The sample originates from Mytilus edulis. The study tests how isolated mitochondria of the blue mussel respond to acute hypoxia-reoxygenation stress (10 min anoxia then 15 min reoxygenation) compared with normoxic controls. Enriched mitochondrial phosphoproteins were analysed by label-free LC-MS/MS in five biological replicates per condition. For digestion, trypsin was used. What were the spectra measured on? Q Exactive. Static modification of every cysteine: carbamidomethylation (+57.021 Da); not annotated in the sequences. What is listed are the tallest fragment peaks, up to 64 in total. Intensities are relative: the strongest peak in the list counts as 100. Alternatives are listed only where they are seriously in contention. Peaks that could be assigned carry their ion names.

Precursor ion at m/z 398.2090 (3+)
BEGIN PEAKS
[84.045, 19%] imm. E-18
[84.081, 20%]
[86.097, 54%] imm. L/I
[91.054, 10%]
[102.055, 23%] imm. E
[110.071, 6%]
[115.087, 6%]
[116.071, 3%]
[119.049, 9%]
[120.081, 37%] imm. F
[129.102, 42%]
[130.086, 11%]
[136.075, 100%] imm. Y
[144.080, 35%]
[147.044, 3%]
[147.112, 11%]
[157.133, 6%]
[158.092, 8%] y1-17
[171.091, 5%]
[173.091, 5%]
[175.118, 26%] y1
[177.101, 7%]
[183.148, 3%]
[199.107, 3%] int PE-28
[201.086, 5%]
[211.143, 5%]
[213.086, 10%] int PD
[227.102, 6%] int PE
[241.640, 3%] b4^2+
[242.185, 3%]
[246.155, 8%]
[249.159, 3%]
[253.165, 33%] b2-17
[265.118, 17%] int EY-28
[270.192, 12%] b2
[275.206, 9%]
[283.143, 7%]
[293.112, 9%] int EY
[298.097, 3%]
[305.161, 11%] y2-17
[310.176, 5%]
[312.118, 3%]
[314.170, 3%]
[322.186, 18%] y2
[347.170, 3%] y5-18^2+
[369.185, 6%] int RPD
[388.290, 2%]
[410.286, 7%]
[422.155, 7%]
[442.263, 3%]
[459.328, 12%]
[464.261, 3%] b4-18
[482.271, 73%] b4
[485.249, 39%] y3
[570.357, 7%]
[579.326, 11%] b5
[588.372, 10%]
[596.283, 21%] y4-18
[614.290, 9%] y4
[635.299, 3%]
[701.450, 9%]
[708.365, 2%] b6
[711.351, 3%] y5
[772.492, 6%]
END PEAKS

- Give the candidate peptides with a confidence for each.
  {"LRPDPEYFR": "confident"}